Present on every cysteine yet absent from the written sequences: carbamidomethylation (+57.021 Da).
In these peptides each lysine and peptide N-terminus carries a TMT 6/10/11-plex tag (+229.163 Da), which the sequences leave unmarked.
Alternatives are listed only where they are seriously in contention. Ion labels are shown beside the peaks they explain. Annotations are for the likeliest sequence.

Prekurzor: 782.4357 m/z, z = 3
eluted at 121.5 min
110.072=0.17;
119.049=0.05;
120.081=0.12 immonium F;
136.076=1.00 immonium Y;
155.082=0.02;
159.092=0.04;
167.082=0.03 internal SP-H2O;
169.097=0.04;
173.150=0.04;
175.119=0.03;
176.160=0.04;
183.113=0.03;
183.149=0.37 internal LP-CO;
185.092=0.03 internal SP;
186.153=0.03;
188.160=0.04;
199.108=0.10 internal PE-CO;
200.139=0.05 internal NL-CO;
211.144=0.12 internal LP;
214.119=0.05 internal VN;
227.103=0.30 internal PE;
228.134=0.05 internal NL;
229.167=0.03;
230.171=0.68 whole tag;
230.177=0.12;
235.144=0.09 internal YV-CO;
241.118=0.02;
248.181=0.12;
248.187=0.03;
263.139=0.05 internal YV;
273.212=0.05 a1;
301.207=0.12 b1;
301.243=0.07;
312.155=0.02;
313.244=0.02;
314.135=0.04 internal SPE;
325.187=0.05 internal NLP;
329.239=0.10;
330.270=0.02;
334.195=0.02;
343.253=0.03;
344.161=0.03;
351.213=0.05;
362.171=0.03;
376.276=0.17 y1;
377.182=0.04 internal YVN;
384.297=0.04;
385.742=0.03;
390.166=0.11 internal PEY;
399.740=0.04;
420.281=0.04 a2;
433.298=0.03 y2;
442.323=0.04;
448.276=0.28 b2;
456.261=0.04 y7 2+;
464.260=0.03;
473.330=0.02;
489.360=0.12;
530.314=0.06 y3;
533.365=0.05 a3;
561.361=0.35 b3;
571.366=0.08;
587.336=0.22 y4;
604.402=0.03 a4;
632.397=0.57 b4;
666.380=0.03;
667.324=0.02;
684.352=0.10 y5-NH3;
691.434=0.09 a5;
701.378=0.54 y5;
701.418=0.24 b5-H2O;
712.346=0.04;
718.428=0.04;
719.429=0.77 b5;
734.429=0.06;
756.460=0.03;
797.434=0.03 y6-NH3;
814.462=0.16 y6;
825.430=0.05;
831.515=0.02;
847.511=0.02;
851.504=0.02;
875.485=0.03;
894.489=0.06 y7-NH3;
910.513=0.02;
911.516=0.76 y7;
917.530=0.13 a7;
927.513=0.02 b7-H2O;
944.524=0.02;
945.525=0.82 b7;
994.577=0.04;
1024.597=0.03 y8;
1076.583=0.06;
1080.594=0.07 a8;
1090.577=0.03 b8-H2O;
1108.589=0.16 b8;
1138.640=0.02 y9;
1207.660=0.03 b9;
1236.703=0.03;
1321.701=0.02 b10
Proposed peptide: AFLASPEYVNLPINGN(-17.03)GK
Confidence in the match: more likely than not, 70%
Measured neutral mass: 2344.285 Da

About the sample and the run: The sample under study is from Homo sapiens. The sample: run type: fraction series; material: cells; fraction: 6. Digestion enzyme: trypsin. Instrument: Q Exactive HF (fragmentation by HCD).